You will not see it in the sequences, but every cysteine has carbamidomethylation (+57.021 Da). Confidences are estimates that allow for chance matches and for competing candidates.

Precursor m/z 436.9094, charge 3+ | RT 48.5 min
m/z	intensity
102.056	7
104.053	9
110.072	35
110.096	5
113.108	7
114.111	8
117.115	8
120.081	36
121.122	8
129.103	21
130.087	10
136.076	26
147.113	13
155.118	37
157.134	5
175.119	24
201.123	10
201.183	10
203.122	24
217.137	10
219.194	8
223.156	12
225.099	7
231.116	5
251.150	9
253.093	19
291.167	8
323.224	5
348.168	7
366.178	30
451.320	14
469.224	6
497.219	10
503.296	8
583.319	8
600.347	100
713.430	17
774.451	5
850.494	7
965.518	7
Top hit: VMIDHIPNTIR (0.99)
PTMs: none
Formula: C57H97N17O16S
Precursor mass error: +3.3 ppm
Intensity explained: 55%
Backbone bonds with an ion: 7 of 10
Protein: tRNA (32-2'-O)-methyltransferase regulator THADA (THADA, Q6YHU6)
Species: Homo sapiens
Neutral mass: 1307.706 Da
Fragment matches: [(104.053, "Imm-M"), (110.072, "Imm-H"), (175.119, "y1"), (203.122, "a2"), (223.156, "int(HI-CO)"), (225.099, "int(DH-CO)"), (231.116, "b2"), (251.150, "int(HI)"), (253.093, "int(DH)"), (366.178, "int(IDH)"), (497.219, "int(MIDH)"), (503.296, "y4"), (583.319, "y5-NH3"), (600.347, "y5"), (713.430, "y6"), (850.494, "y7"), (965.518, "y8")]

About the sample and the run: Sample organism: Homo sapiens. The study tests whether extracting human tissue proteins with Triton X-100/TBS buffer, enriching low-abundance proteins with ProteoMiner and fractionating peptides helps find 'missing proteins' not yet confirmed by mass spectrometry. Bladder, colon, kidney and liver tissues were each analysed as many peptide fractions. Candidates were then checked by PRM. The sample: material: kidney tissue; method: LC-MS/MS, Q Exactive HF. Fragmentation by HCD.